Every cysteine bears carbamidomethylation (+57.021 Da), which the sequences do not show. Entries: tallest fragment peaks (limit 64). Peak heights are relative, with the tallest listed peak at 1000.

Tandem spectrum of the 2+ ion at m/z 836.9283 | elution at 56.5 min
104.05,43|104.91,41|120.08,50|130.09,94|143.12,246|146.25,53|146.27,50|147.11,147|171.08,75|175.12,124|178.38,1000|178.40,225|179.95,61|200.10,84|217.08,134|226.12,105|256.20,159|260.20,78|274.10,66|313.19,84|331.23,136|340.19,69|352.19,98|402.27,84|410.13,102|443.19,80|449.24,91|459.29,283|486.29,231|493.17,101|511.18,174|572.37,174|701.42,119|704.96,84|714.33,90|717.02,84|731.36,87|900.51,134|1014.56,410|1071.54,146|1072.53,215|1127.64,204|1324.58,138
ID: TDGNGTINAQELGAALK
Conf.: 99%
Could also be: none
Share of listed intensity explained: 34%
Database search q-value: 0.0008
Species: Homo sapiens
Neutral mass: 1671.842 Da
Termini: one end was not made by the enzyme
Peak assignments:
147.11,y1
260.20,y2
331.23,y3
402.27,y4
459.29,y5
572.37,y6
701.42,y7
900.51,y9
1014.56,y10
1127.64,y11
217.08,b2
274.10,b3
130.09,y1-NH3
313.19,int(LGAA)

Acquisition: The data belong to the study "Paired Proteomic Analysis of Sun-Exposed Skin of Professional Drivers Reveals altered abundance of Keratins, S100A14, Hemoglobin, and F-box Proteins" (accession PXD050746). Sample species: Homo sapiens. Facial skin collected by microdermabrasion-like sampling; bead-vortex lysis, RapiGest extraction, reduction, alkylation, trypsin digestion, desalting; nanoLC-MS/MS data-dependent acquisition on Orbitrap Fusion Lumos, label-free XIC quantitation in PatternLab V. Sample details: material: facial skin (microdermabrasion sample). The protease used was trypsin. Run on Orbitrap Fusion Lumos, fragmented with HCD.